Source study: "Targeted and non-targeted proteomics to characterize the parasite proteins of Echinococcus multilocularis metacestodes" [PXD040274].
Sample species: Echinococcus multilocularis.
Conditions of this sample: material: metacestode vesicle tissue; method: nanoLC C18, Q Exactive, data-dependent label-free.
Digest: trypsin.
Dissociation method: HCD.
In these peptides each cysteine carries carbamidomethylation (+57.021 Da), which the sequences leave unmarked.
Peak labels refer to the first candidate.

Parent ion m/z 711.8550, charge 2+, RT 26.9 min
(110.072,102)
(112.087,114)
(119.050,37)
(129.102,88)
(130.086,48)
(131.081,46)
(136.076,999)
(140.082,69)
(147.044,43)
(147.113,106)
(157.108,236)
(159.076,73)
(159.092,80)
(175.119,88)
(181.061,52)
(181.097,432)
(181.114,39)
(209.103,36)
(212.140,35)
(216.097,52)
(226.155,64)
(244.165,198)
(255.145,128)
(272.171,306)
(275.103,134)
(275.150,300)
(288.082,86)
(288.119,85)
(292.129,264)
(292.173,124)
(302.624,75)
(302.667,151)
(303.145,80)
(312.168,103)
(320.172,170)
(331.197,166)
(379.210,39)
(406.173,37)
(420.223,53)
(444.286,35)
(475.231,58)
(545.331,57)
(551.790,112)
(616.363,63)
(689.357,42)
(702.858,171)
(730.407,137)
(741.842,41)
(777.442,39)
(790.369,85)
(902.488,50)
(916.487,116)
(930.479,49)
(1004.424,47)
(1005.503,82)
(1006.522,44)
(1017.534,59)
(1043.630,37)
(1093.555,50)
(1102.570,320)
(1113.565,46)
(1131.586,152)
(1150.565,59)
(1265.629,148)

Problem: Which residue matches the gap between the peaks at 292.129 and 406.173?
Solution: The gap is 114.044, which matches asparagine (N), residue mass 114.043.

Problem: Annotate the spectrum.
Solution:
147.113  y1
244.165  y2
331.197  y3
444.286  y4
545.331  y5
616.363  y6
730.407  y7
916.487  y8
1017.534  y9
1131.586  y10
292.129  b2
406.173  b3
129.102  y1-H2O
130.086  y1-NH3
226.155  y2-H2O
1113.565  y10-H2O
275.103  b2-NH3
702.858  precursor-H2O²⁺
136.076  imm(Y)
159.092  imm(W)

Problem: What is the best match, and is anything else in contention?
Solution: YQNTWNATLSPK [99%]
Apparently also in the isolation window: RYPPMATIYGPR/2 at m/z 711.37, with y1 175.119, y2 272.171, b2 320.172, b9 1093.555, y10 1102.570, b10 1150.565, y11 1265.629